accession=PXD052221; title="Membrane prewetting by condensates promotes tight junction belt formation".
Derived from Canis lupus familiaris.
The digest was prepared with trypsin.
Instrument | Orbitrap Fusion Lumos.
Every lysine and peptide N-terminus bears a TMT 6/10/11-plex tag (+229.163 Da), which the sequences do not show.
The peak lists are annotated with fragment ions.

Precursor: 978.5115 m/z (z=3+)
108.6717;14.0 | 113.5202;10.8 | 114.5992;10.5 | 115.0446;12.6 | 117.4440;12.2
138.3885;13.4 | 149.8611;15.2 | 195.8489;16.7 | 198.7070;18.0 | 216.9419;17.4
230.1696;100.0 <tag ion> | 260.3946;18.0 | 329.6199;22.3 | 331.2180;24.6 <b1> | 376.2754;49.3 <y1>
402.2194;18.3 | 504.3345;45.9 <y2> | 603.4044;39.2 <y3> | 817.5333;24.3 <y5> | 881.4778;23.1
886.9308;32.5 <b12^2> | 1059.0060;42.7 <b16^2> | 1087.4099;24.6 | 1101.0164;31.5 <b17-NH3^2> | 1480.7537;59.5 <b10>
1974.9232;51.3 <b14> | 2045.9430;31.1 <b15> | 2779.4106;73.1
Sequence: TGSTSSKEEDYESDAATIVQK (0.90)
Modifications: only the fixed ones; Molecular formula: C116[13C]12H208N27[15N]3O47; Calculated monoisotopic mass: 2932.5122 Da; Error: +0.2 ppm; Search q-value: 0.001; Order taken from the database: G2-D10, Y11-E12, S13-D14, T17-I18